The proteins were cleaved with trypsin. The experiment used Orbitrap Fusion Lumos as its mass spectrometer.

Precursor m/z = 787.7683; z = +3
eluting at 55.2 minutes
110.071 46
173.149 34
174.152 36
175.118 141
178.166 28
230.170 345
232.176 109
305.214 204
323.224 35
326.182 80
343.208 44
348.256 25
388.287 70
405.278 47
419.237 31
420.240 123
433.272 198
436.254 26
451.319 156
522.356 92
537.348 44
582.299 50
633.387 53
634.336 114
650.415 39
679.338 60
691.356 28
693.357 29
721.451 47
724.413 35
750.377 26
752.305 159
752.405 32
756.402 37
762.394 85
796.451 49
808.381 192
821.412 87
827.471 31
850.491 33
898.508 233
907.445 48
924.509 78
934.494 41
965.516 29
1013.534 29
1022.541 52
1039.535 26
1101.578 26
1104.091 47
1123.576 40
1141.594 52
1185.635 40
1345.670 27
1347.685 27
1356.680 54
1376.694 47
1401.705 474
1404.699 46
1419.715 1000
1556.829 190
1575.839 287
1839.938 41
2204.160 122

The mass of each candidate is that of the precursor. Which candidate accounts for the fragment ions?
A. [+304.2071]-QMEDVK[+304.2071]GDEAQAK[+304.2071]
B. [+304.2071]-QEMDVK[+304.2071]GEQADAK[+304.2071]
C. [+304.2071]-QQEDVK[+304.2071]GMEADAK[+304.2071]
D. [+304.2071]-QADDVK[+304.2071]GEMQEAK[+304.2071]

(A)
The counts of b and y ions that match are 13 for A, 9 for B, 5 for C and 5 for D.

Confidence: 99%
Fragment assignments:
451.319 → y1
522.356 → y2
650.415 → y3
721.451 → y4
850.491 → y5
965.516 → y6
1022.541 → y7
433.272 → b1
693.357 → b3
808.381 → b4
907.445 → b5
756.402 → b8++
1839.938 → b11
633.387 → y3-NH3
405.278 → a1
305.214 → cleaved tag